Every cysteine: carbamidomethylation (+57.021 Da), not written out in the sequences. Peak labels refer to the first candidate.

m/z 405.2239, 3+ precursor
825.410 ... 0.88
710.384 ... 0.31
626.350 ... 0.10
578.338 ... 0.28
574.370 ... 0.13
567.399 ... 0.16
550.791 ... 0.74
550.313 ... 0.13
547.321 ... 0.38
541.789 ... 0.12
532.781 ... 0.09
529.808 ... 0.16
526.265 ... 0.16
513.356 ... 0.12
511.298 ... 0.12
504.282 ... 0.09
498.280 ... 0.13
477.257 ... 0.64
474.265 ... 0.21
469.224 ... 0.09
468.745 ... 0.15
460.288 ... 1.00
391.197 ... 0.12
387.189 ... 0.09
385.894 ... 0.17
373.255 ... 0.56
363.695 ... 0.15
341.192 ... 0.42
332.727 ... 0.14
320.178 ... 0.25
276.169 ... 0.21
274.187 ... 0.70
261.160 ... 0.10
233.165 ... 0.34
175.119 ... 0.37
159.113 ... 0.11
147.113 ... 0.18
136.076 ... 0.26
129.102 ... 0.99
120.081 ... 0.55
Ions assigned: y1 +R 175.119, y2 +V 274.187, y3 +V 373.255, y4 +S 460.288, y5 +S 547.321, y6 +Y 710.384, y7 +D 825.410, y8²⁺ +K 477.257, y9²⁺ +F 550.791, b2 +LF 261.160, b4 +KD 504.282, y8-NH3²⁺ 468.745, y9-H2O²⁺ 541.789, a2 233.165, int(FK) 276.169, int(FKD) 391.197, imm F 120.081, imm Y 136.076
Putative IDs:
1. LFKDYSSVVR - 99%
Modifications: none; Chemical formula: C56H88N14O16; Intensity explained: 63%; Bond coverage: 9 of 9; Neutral mass: 1212.650 Da

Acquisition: Recorded for this sample: run type: standard. Fragmentation = HCD. The peptides are synthetic standards.